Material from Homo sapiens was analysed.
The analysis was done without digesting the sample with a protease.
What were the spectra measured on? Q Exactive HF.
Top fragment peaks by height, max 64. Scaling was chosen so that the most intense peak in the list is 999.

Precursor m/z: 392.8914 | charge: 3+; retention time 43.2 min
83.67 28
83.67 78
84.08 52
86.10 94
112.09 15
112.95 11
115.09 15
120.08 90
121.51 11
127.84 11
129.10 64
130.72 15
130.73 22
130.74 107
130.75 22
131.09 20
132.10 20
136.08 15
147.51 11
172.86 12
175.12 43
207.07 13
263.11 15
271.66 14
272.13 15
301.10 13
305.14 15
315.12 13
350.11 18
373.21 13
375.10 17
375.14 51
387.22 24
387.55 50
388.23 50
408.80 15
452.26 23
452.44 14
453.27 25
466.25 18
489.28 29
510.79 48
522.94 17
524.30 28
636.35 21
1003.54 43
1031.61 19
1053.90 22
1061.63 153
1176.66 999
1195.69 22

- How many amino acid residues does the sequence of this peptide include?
  A total of 9 residues.

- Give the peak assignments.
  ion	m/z
L/I immonium	86.10
R-NH3 immonium	112.09
F immonium	120.08
y1	175.12
b2	272.13
precursor-NH3+++	387.22
y3	388.23
y7++	453.27
y4	489.28
b4-NH3	524.30
y5	636.35
y8	1061.63
precursor	1176.66

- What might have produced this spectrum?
  DRIRFTVNR, probability 0.99

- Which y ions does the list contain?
  y1, y3, y4, y5, y7 and y8.

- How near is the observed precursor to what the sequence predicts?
  From the calculated m/z, 392.8914, an error of 0.0 ppm follows.

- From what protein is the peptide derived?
  BTB/POZ domain-containing protein 1 (BTBD1, Q9H0C5), residues 349 to 357.